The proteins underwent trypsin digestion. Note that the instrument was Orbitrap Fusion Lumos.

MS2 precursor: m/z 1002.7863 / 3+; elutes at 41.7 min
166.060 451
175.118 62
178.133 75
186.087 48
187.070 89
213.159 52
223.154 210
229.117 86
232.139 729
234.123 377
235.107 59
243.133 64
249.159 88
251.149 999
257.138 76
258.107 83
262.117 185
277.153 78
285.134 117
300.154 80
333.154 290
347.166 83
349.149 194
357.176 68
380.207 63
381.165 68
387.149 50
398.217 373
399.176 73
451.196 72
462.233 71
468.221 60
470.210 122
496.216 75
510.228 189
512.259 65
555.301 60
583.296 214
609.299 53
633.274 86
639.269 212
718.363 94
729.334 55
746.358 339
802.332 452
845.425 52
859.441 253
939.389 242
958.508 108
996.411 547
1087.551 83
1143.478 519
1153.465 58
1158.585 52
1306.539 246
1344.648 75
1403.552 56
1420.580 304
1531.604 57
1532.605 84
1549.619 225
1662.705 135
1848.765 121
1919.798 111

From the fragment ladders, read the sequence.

The neutral mass is 3005.337 Da for the 3+ precursor at m/z 1002.7863.

The y-ion series, read from the C-terminus, with a start of 19.018 (water plus a proton):
y1 175.118: +156.100 = R
y2 232.139: +57.021 = G
y3 347.166: +115.027 = D
y4 510.228: +163.062 = Y
y5 639.269: +129.041 = E
y6 802.332: +163.063 = Y
y7 939.389: +137.057 = H
y8 996.411: +57.022 = G
y9 1143.478: +147.067 = F
y10 1306.539: +163.061 = Y
y11 1420.580: +114.041 = N
y12 1549.619: +129.039 = E
y13 1662.705: +113.086 = L/I
y ion 1848.765: +186.060 = a gap that could be W, or A + D, or E + G
y ion 1919.798: +71.033 = A
Delta mass, final y ion to intact peptide (MH+): 1086.55 = an unread stretch

b ions: N-terminus first, starting mass one proton (1.007):
b2 251.149: +250.142 = a gap that could be H + L/I
b3 398.217: +147.068 = F
b4 512.259: +114.042 = N
b5 583.296: +71.037 = A
b6 746.358: +163.062 = Y
b7 859.441: +113.083 = L/I
b8 958.508: +99.067 = V
b9 1087.551: +129.043 = E
b10 1158.585: +71.034 = A
b ion 1344.648: +186.063 = a gap that could be W, or A + D, or E + G

Partial sequence: [250.142]FNAYLVEA[186.063]LENYFGHYEYDGR. Any L could be I.

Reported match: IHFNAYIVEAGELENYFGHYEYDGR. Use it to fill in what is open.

Gap 250.142 -> IH (250.143)
Gap 186.063 -> GE (186.064)
The peptide's calculated mass is 3005.362 Da.

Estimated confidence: very high, 99%
Fragment ions: 175.118 y1, 186.087 internal NA, 187.070 internal GE, 213.159 internal IV, 223.154 a2, 229.117 internal VE, 232.139 y2, 234.123 internal FN-CO, 235.107 internal AY, 243.133 internal EL, 249.159 internal YI-CO, 251.149 b2, 257.138 internal HF-CO, 258.107 internal EAG, 262.117 internal FN, 277.153 internal YI, 285.134 internal HF, 300.154 internal VEA, 333.154 internal FNA, 347.166 y3, 349.149 internal NAY, 357.176 internal LEN, 380.207 b3-H2O, 387.149 internal EAGE, 398.217 b3, 399.176 internal HFN, 462.233 internal NAYI, 470.210 internal HFNA, 496.216 internal FNAY, 510.228 y4, 512.259 b4, 555.301 a5, 583.296 b5, 639.269 y5, 718.363 a6, 729.334 b6-NH3, 746.358 b6, 802.332 y6, 859.441 b7, 939.389 y7, 958.508 b8, 996.411 y8, 1087.551 b9, 1143.478 y9, 1158.585 b10, 1306.539 y10, 1344.648 b12, 1403.552 y11-NH3, 1420.580 y11, 1531.604 y12-H2O, 1532.605 y12-NH3, 1549.619 y12, 1662.705 y13, 1848.765 y15, 1919.798 y16